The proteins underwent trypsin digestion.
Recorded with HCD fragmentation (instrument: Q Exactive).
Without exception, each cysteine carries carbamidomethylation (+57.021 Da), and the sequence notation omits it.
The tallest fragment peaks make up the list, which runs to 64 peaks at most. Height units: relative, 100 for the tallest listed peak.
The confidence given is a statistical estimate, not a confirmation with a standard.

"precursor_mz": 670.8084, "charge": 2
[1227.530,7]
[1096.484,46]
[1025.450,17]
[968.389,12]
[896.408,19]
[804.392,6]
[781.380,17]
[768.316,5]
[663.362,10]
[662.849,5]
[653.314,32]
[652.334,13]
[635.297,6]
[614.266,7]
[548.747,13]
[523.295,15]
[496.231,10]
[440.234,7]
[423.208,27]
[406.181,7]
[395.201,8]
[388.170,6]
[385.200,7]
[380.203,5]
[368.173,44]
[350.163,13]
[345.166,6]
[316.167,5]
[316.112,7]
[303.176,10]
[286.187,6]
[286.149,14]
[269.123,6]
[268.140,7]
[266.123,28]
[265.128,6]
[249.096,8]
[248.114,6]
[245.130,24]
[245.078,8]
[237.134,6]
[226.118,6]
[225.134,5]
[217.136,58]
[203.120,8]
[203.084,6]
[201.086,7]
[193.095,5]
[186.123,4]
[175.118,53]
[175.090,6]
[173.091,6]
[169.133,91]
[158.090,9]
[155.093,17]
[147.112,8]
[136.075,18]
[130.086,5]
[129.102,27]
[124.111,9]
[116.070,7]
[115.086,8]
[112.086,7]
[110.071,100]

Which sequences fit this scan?
LMAEDEEGYRK (99%)

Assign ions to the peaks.
imm R-NH3 (112.09), y1-H2O (129.10), y1-NH3 (130.09), imm Y (136.08), y1 (147.11), a2 (217.14), b2 (245.13), y2-NH3 (286.19), internal AED (316.11), b3 (316.17), y4 (523.30), y9^2 (548.75), y10^2 (614.27), y5 (652.33), y6 (781.38), y7 (896.41), y8 (1025.45), y9 (1096.48), y10 (1227.53)

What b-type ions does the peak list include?
b2 and b3.

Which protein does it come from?
SWI/SNF-related matrix-associated actin-dependent regulator of chromatin subfamily A member 2 (SMARCA2, P51531), residues 506 to 516 (shared; other genes: 1).

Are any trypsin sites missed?
The missed-cleavage count is 1, with no cut after R10.

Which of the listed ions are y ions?
y1, y4, y5, y6, y7, y8, y9 and y10.